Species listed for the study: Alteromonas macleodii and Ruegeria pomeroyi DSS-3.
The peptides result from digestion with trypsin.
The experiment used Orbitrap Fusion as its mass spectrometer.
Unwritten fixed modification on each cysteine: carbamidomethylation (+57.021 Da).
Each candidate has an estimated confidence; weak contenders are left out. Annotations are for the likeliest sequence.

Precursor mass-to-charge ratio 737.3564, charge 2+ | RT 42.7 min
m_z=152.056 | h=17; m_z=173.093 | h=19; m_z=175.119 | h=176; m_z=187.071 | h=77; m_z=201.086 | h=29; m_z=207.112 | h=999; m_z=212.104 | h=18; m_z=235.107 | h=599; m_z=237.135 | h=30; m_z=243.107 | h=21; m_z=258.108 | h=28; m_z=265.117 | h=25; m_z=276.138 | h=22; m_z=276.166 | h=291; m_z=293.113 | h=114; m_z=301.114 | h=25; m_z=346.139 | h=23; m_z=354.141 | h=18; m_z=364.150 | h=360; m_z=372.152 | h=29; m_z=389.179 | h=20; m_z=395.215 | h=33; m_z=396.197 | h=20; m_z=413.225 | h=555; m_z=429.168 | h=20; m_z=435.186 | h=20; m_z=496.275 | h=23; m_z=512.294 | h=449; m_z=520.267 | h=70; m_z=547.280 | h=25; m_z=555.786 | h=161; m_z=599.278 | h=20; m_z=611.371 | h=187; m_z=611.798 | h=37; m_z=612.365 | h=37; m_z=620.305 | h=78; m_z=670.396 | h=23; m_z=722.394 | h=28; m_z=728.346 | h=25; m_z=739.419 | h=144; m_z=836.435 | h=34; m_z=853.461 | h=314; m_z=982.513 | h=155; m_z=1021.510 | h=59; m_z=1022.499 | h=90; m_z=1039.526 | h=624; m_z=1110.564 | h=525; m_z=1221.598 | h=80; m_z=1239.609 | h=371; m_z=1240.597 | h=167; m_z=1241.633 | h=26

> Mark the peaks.
y1 +R at 175.119 | y2 +T at 276.166 | y3 +H at 413.225 | y4 +V at 512.294 | y6 +QV at 739.419 | y7 +N at 853.461 | y8 +E at 982.513 | y9 +G at 1039.526 | y9 2+ at 520.267 | y10 +A at 1110.564 | y10 2+ at 555.786 | y11 +E at 1239.609 | y11 2+ at 620.305 | b2 +AY at 235.107 | b3 +E at 364.150 | b4 +A at 435.186 | y3-H2O at 395.215 | y3-NH3 at 396.197 | y6-NH3 at 722.394 | y7-NH3 at 836.435 | y9-H2O at 1021.510 | y9-NH3 at 1022.499 | y11-H2O at 1221.598 | y11-NH3 2+ at 611.798 | b3-H2O at 346.139 | a2 at 207.112 | precursor-H2O 2+ at 728.346 | internal EA-CO at 173.093 | internal GE at 187.071 | internal EA at 201.086 | internal VH at 237.135 | internal NQ at 243.107 | internal EAG at 258.108 | internal YE-CO at 265.117 | internal YE at 293.113 | internal GEN at 301.114 | internal ENQ-H2O at 354.141 | internal ENQ at 372.152

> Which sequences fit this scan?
{"AYEAGENQVVHTR": 0.99}

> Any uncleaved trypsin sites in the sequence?
Zero missed sites.

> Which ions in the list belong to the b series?
b2, b3 and b4.